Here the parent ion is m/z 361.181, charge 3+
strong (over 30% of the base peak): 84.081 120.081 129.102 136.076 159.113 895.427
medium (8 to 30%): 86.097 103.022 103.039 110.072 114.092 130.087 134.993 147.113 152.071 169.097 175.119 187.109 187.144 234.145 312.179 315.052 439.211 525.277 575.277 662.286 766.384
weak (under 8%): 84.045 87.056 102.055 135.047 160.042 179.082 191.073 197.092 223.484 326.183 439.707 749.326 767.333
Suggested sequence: SVEDRFNSK (99%)
Share of listed intensity explained: 58%; Bond coverage: 5 of 8; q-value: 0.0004; Protein: Alpha-1,2 mannosyltransferase KTR1 (KTR1, P27810); Species: Saccharomyces cerevisiae; Measured neutral mass: 1080.521 Da; Order not shown by the fragments: S1-V2, R5-N7
Fragment annotation:
y1	147.113
y2	234.145
y5^2+	326.183
y6	766.384
y7	895.427
b2	187.109
y1-H2O	129.102
y1-NH3	130.087
y7-H2O^2+	439.211
y7-NH3^2+	439.707
b2-H2O	169.097
a2	159.113
imm(E-H2O)	84.045
imm(K-NH3)	84.081
imm(N)	87.056
imm(E)	102.055
imm(F)	120.081

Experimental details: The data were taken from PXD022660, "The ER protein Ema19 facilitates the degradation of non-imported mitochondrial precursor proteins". Species in the dataset: Chlamydomonas reinhardtii and Saccharomyces cerevisiae. Experimental condition: material: cell lysate; medium: full medium with 2% glucose; extract: GFP-Trap co-immunoprecipitation, on-bead tryptic digest. The protein sample was treated with trypsin for digestion. Data were collected on Q Exactive HF. Where isotope peaks gave a fragment's charge, it was converted to its singly charged m/z.